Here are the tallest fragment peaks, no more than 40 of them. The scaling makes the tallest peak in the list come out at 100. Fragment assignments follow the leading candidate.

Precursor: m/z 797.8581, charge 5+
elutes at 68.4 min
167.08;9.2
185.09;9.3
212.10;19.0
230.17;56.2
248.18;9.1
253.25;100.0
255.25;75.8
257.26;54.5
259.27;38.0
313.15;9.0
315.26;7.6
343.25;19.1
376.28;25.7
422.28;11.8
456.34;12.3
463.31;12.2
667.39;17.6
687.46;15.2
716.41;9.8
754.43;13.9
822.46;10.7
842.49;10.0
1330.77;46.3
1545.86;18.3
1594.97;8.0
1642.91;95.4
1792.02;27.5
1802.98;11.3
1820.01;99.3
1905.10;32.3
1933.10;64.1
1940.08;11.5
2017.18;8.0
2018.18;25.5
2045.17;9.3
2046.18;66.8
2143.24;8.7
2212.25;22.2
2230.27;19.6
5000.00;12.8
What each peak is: {"376.28": "y1 +K[TMT6plex]", "687.46": "y4 +PTI", "422.28": "y5^2+ +R", "1330.77": "y9", "716.41": "y10^2+ +T", "1545.86": "y11 +N", "1642.91": "y12 +P", "1940.08": "y15 +PSI", "1820.01": "b11", "1933.10": "b12 +L", "2046.18": "b13 +L", "2143.24": "b14 +P", "2230.27": "b15 +S", "1802.98": "b11-NH3", "2212.25": "b15-H2O", "1792.02": "a11", "1905.10": "a12", "2018.18": "a13", "167.08": "int PS-H2O", "185.09": "int PS", "212.10": "int PN", "313.15": "int PNT", "230.17": "whole tag"}
Proposed peptides:
1. [TMT6plex]-FYLSRPENK[TMT6plex]PELLPSIPNTPFQDRPTIK[TMT6plex] (confidence 0.90)
PTMs: a TMT 6/10/11-plex tag on the N-terminus, a TMT 6/10/11-plex tag on K9 and a TMT 6/10/11-plex tag on K28; Elemental formula: C176[13C]12H297N42[15N]3O49; Precursor mass error: +2.4 ppm; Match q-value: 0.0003; Protein match: Uncharacterized protein (KIW84_061269, A0A9D4W525); Species: Pisum sativum; Precursor neutral mass: 3984.254 Da

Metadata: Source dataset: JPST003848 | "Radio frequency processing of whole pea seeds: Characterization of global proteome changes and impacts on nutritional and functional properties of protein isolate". Derived from Lathyrus oleraceus subsp. oleraceus. Sample details: material: seed protein isolate. Enzymatic digestion was performed using trypsin. Note that the instrument was Q Exactive.